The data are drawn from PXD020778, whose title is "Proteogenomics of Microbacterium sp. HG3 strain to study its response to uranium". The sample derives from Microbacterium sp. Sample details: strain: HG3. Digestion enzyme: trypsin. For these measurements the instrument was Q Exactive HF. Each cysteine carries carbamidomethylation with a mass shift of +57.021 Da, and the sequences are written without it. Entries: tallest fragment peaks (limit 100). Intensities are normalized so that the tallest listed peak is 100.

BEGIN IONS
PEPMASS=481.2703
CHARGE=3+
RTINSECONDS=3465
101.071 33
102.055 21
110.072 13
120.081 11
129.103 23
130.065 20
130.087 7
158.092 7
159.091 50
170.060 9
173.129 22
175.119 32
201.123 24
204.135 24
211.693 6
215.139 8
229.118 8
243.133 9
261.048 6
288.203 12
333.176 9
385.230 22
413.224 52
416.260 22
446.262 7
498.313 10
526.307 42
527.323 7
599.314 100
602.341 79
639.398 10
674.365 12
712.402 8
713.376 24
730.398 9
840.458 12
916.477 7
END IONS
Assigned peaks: 175.12 is y1 | 288.20 is y2 | 416.26 is y3 | 602.34 is y4 | 730.40 is y5 | 599.31 is b5 | 712.40 is b6 | 840.46 is b7 | 158.09 is y1-NH3 | 713.38 is y5-NH3 | 120.08 is b2-NH3++ | 201.12 is internal-DI-CO | 229.12 is internal-DI | 101.07 is immonium Q | 159.09 is immonium W
Potential peptides:
1. VRDIDLQWQLR, 0.99
Modified residues: none
Precursor mass error: +3.7 ppm
Bond coverage: 6 of 10
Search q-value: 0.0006
Likely also present: RANALLELDIEGK (3+), giving 204.14 is y2 | 333.18 is y3 | 413.22 is b4 | 446.26 is y4 | 526.31 is b5 | 639.40 is b6